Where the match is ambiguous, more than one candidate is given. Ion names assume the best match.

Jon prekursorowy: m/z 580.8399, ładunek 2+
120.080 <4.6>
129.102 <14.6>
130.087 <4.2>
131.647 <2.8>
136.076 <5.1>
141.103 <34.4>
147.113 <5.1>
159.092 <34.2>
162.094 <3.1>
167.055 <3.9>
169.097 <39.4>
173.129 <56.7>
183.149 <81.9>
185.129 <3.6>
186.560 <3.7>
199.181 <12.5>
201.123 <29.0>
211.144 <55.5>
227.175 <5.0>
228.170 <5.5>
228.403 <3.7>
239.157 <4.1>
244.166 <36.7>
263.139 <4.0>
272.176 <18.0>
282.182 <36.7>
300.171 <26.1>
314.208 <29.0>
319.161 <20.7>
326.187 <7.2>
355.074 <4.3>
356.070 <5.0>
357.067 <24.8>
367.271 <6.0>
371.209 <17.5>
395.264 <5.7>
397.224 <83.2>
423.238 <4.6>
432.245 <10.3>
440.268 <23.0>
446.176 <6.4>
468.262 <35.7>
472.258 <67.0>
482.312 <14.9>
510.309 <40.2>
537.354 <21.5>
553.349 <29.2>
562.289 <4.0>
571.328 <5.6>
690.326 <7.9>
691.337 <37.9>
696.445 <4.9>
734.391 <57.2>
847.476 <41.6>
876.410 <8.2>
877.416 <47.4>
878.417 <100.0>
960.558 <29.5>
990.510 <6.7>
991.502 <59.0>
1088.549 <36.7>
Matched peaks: 129.102 [y1-H2O] | 130.087 [y1-NH3] | 136.076 [imm Y] | 147.113 [y1] | 173.129 [a2] | 201.123 [b2] | 244.166 [y2] | 314.208 [b3] | 472.258 [y4] | 571.328 [y5] | 734.391 [y6] | 847.476 [y7] | 960.558 [y8]
Plausible peptides:
- SIIIYVPMPK	0.99
Modifications: none
Chemical formula: C56H93N11O13S
Monoisotopic mass: 1159.6675 Da
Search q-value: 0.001
Protein match: Small ribosomal subunit protein eS7 (RpS7, Q962S0)
Location: 55-64
Neutral mass: 1159.665 Da
Residues the ladder does not order: S1-I2, P7-M8

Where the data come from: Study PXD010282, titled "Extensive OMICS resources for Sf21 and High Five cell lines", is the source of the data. Species listed for the study: Spodoptera frugiperda and Trichoplusia ni. Sample details: strain: High Five; material: cells; extract: tryptic peptides, high pH reversed-phase prefractionated; method: MaxQuant Andromeda peak list, HCD FTMS. Cleaved with trypsin. Peaks come from MaxQuant's processed lists, in which most multiply charged fragments are given as 1+.